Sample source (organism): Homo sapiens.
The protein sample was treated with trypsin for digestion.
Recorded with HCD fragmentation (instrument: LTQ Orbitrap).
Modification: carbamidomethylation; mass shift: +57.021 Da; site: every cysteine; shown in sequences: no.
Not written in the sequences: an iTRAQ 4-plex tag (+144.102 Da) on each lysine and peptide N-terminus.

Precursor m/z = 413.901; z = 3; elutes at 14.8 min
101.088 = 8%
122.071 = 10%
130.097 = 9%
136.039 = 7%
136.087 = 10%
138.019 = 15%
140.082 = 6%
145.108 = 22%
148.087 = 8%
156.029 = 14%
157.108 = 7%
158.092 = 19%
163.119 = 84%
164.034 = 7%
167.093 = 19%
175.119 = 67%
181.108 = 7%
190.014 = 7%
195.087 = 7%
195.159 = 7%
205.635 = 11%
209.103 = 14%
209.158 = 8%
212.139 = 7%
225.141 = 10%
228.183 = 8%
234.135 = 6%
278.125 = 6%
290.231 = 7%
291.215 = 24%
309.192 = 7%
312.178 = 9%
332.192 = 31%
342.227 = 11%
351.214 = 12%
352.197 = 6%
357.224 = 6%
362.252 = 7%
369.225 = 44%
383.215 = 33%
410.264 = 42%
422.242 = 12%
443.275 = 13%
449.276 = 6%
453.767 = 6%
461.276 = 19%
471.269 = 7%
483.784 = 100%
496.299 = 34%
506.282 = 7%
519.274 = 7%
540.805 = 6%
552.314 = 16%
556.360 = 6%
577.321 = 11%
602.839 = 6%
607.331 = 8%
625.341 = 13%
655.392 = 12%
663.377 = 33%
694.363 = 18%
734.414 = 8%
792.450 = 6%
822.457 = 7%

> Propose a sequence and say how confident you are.
KMDAHPPR
Probability correct: 99%

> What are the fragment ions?
* 145.108 = cleaved tag
* 157.108 = y1-H2O
* 158.092 = y1-NH3
* 175.119 = y1
* 209.158 = b1++
* 332.192 = b3++
* 351.214 = y3-H2O
* 352.197 = y3-NH3
* 369.225 = y3
* 506.282 = y4
* 577.321 = y5
* 663.377 = b3
* 734.414 = b4

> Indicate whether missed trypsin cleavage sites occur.
1 missed: after K1.